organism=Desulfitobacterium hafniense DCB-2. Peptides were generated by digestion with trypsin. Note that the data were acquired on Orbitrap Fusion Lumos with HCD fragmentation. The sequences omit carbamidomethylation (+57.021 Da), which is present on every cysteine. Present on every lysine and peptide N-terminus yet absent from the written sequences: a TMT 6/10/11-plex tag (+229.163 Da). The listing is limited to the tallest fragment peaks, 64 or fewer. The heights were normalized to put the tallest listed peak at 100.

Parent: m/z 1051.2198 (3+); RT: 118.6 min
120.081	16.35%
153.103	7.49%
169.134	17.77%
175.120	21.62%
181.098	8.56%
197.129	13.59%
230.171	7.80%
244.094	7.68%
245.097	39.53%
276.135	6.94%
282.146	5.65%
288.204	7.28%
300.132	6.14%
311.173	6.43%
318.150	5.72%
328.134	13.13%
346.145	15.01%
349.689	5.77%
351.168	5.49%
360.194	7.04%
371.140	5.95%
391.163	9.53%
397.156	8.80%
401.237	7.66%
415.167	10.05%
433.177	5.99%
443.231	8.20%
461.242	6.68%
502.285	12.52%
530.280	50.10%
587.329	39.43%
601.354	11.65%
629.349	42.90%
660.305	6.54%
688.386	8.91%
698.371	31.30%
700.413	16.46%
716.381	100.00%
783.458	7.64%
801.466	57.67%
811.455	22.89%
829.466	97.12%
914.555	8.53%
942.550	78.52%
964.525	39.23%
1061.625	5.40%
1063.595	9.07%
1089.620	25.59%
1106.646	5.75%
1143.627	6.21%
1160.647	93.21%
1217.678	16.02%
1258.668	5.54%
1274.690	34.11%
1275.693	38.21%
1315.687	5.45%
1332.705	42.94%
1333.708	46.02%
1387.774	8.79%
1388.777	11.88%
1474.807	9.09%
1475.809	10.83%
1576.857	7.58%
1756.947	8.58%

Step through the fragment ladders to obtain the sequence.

From precursor m/z 1051.2198 and charge 3+, the neutral mass comes to 3150.638 Da.

y series, C-terminal end first, starting from the mass of water plus a proton (19.018):
y1 175.120: +156.102 = R
y2 288.204: +113.084 = L/I
y(n) 587.329: +299.125 = an unread stretch
y(n) 700.413: +113.084 = L/I
y(n) 801.466: +101.053 = T
y(n) 964.525: +163.059 = Y
y(n) 1063.595: +99.070 = V
y(n) 1160.647: +97.052 = P
y(n) 1274.690: +114.043 = N
y(n) 1387.774: +113.084 = L/I
y(n) 1474.807: +87.033 = S
From the last y ion up to MH+: 1676.84 = an unread stretch

b series read N-terminus first; origin at a proton (1.007):
b2 401.237: +400.230 = a gap that fits G + N, after taking off the terminal +229.16 (order open)
b3 530.280: +129.043 = E
b4 629.349: +99.069 = V
b5 716.381: +87.032 = S
b6 829.466: +113.085 = L/I
b7 942.550: +113.084 = L/I
b8 1089.620: +147.070 = F
b9 1217.678: +128.058 = Q
b10 1332.705: +115.027 = D

Given the precursor mass, the b ion at 1332.705 and the y ion at 1474.807 break bonds that are 345.14 apart: an unread stretch

Partial sequence: [400.230 Da]EVSLLFQD[345.14 Da]SLNPVYTL[299.125 Da]LR. Read L as L or I.

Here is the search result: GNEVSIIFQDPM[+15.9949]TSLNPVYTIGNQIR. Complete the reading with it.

400.230 Da is [+229.1629]-GN, whose residues add up to 400.227.
345.14 Da is PM[+15.9949]T, whose residues add up to 345.136.
299.125 Da is GNQ, whose residues add up to 299.123.
Whole peptide: calculated 3150.622 Da, measured 3150.638.

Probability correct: 99%
Ion assignments: [(120.081, "Imm-F"), (169.134, "internal PV-CO"), (175.120, "y1"), (197.129, "internal PV"), (230.171, "whole tag"), (244.094, "internal NE"), (245.097, "internal PM[+15.9949]"), (276.135, "internal FQ"), (288.204, "y2"), (300.132, "internal GNQ"), (311.173, "internal NPV"), (328.134, "internal PM[+15.9949]T-H2O"), (346.145, "internal PM[+15.9949]T"), (360.194, "internal PVY"), (391.163, "internal FQD"), (401.237, "b2"), (433.177, "internal PM[+15.9949]TS"), (461.242, "internal PVYT"), (502.285, "a3"), (530.280, "b3"), (587.329, "y5"), (601.354, "a4"), (629.349, "b4"), (660.305, "internal PM[+15.9949]TSLN"), (688.386, "a5"), (698.371, "b5-H2O"), (700.413, "y6"), (716.381, "b5"), (783.458, "y7-H2O"), (801.466, "y7"), (811.455, "b6-H2O"), (829.466, "b6"), (914.555, "a7"), (942.550, "b7"), (964.525, "y8"), (1061.625, "a8"), (1063.595, "y9"), (1089.620, "b8"), (1143.627, "y10-NH3"), (1160.647, "y10"), (1217.678, "b9"), (1274.690, "y11"), (1275.693, "y11 isotope"), (1315.687, "b10-NH3"), (1332.705, "b10"), (1333.708, "b10 isotope"), (1387.774, "y12"), (1388.777, "y12 isotope"), (1474.807, "y13"), (1475.809, "y13 isotope")]